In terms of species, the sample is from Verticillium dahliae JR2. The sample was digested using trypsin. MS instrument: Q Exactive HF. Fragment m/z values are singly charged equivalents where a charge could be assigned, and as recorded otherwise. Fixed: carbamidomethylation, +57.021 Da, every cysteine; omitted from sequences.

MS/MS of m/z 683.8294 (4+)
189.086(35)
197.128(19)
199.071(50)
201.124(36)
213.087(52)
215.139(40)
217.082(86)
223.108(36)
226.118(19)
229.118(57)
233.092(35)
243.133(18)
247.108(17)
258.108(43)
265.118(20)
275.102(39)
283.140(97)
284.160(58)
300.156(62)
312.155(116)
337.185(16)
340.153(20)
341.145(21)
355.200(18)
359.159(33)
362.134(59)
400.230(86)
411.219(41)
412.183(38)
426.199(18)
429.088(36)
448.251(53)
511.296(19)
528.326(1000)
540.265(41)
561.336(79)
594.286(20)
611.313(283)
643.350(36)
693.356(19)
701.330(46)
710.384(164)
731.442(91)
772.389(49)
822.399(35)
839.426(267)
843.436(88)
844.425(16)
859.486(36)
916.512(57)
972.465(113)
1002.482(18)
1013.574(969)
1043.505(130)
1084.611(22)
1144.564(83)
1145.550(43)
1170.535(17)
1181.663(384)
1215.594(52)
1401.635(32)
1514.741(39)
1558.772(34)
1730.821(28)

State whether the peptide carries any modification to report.
Modifications to report: none.

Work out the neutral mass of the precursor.
2731.288 Da. Working: subtract the proton mass 1.00728 from the m/z, then multiply by 4.

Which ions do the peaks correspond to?
| m/z | ion |
|---|---|
| 528.326 | y4 |
| 611.313 | b6 |
| 839.426 | b8 |
| 710.384 | b7 |
| 1043.505 | y9 |
| 312.155 | PDV internal |
| 972.465 | y8 |
| 283.140 | b3-NH3 |
| 843.436 | y7 |
| 217.082 | SE internal |
| 1144.564 | y10 |
| 300.156 | IDA internal |
| 229.118 | VE internal |
| 213.087 | PD internal |
| 1215.594 | y11 |
| 199.071 | SE-H2O internal |
| 772.389 | y6 |
| 701.330 | y13 2+ |
| 258.108 | DAA internal |
| 411.219 | b8-H2O 2+ |
| 540.265 | PDVVE internal |
| 215.139 | EI-CO internal |
| 1514.741 | y14 |
| 201.124 | VE-CO internal |
| 643.350 | y5 |
| 822.399 | y15 2+ |
| 189.086 | SE-CO internal |
| 1401.635 | y13 |
| 1730.821 | y16 |
| 594.286 | b6-NH3 |
| 511.296 | y4-NH3 |
| 693.356 | b7-NH3 |
| 1002.482 | b9 |
| 243.133 | EI internal |

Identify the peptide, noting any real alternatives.
  NGKPDVVEYSEIDAATAEAEDPRQK [very strong]

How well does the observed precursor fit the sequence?
Compared with the calculated m/z (683.8307), the error amounts to -1.9 ppm.

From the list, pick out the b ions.
b6, b7, b8 and b9.